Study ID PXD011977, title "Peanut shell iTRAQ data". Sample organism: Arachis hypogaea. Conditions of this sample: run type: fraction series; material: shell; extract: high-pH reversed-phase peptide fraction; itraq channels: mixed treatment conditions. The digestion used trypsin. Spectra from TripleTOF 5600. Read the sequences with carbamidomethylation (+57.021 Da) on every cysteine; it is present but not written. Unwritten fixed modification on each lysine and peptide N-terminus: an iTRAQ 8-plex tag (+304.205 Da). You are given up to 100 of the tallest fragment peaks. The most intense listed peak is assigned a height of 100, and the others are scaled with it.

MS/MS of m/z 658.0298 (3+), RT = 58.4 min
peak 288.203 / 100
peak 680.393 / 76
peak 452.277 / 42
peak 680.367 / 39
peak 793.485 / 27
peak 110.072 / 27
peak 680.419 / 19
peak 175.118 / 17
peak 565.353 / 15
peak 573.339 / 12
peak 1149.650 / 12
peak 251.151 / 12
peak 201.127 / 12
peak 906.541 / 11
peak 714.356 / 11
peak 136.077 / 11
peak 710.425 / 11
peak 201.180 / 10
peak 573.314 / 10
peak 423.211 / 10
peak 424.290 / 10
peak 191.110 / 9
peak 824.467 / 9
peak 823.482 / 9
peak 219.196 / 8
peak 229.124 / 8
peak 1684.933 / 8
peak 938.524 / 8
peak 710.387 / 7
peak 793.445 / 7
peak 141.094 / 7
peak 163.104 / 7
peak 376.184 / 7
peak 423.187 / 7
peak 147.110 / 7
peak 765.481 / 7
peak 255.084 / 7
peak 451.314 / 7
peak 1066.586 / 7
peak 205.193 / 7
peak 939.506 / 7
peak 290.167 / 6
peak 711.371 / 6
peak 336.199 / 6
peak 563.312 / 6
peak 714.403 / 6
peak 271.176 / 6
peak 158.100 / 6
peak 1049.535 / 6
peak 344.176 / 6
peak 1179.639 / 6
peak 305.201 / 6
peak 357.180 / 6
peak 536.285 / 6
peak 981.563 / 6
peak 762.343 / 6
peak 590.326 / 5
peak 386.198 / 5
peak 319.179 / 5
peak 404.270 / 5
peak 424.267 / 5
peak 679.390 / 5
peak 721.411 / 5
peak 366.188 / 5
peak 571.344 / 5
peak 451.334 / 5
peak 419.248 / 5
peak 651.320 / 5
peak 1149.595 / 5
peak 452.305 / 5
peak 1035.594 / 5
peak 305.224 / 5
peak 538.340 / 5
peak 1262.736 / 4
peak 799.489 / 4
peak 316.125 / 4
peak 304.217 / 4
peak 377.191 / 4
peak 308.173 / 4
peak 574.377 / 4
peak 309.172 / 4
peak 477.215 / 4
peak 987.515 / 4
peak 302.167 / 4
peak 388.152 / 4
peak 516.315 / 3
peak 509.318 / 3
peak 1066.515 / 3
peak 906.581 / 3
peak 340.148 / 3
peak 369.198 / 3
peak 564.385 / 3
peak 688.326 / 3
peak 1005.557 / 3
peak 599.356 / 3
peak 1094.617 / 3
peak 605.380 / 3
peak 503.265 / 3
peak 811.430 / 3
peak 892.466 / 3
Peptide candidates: {"FLDILQDLHGLDIR": "confident"}
PTMs: only the fixed ones
Monoisotopic mass: 1971.1096 Da
Share of listed intensity explained: 45%
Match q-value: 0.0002
Marked peaks: 110.07 imm. H; 175.12 y1+; 251.15 internal LH; 271.18 y2-NH3+; 288.20 y2+; 308.17 internal LHG; 357.18 internal LQD; 386.20 y3-NH3+; 424.29 a1+; 452.28 b1+; 516.32 y4+; 573.34 y5+; 590.33 y10++; 680.39 b3+; 710.39 y6+; 765.48 a4+; 793.49 b4+; 823.48 y7+; 1049.54 y9-NH3+; 1149.65 b7+; 1179.64 y10+; 1262.74 b8+; 1684.93 b12+